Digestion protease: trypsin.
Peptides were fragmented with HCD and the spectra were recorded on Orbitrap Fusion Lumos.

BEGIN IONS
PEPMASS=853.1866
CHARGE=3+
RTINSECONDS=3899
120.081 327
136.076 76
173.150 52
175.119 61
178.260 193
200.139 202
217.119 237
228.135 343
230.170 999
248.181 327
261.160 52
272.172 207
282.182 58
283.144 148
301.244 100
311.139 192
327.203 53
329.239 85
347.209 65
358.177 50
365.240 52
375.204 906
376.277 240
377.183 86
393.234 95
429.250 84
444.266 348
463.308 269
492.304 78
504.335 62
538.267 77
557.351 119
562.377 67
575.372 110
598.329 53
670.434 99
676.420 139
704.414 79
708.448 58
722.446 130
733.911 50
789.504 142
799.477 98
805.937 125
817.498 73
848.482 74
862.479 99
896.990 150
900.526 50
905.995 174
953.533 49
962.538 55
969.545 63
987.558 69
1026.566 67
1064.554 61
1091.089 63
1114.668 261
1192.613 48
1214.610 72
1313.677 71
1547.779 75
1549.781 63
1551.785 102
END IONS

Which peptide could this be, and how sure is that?
* (+229.16)-VDIIETSVK(+229.16)PSILEAQK(+229.16): 99%

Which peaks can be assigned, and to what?
y_1 +K(+229.16) at 376.28, y_2 +Q at 504.34, y_3 +A at 575.37, y_4 +E at 704.41, y_5 +L at 817.50, y_8 +PSI at 1114.67, b_1 +(+229.16)-V at 329.24, b_2 +D at 444.27, b_3 +I at 557.35, b_4 +I at 670.43, b_5 +E at 799.48, b_6 +T at 900.53, b_7 +S at 987.56, b_9^2 +VK(+229.16) at 722.45, b_7-18 at 969.55, a_1 at 301.24, tag ion at 230.17

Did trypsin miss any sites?
No missed sites.

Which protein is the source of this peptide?
Elongator complex protein 1 (Elp1, G3H9F5), residues 1102 to 1118.

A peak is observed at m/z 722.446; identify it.
m/z 722.446 is identified as b_9^2, representing the first 9 residues (VDIIETSVK), charge 2+.